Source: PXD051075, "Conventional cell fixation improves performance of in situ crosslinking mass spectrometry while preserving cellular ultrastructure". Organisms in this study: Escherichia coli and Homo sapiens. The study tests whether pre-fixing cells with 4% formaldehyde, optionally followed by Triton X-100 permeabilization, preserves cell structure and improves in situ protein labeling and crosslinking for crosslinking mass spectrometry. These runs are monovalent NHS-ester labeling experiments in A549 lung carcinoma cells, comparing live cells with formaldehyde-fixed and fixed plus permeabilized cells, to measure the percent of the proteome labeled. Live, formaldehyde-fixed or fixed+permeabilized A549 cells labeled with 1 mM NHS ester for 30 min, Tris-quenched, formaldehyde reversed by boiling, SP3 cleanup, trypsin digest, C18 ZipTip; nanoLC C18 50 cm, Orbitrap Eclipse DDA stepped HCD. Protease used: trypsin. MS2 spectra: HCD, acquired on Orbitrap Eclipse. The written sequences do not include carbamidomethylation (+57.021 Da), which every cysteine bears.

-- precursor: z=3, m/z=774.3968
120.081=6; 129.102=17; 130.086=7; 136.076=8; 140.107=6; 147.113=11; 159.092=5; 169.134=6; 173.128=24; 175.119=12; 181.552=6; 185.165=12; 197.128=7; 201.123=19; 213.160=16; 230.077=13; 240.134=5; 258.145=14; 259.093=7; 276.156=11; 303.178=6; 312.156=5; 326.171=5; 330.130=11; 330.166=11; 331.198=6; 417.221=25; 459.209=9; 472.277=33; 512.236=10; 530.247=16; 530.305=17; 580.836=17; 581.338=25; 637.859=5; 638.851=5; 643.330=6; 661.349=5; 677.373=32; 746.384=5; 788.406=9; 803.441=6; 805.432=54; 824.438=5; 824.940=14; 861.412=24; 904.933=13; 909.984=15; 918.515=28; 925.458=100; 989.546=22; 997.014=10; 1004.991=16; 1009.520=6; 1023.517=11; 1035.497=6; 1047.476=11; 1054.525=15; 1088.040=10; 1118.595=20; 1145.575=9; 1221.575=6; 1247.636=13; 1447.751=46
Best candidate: ARFEELN(+0.98)ADLFRGTLDPVEK
Match probability: 0.90
PTMs: deamidation on N7 | Monoisotopic mass: 2320.1699 Da | Explained intensity: 31% | Bonds covered: 6 of 19 | Organism: Homo sapiens | Precursor neutral mass: 2320.169 Da | Order taken from the database: A1-L6, A8-D9, L10-D16, P17-V18
Ions assigned: 147.113: y1, 276.156: y2, 472.277: y4, 637.859: y11^2, 788.406: y14^2, 746.384: b6, 861.412: b7, 1047.476: b9, 925.458: b16^2, 1023.517: b18^2, 1088.040: b19^2, 129.102: y1-H2O, 130.086: y1-NH3, 258.145: y2-H2O, 312.156: internal DPV, 326.171: internal LDP, 330.166: internal TLD, 120.081: imm(F)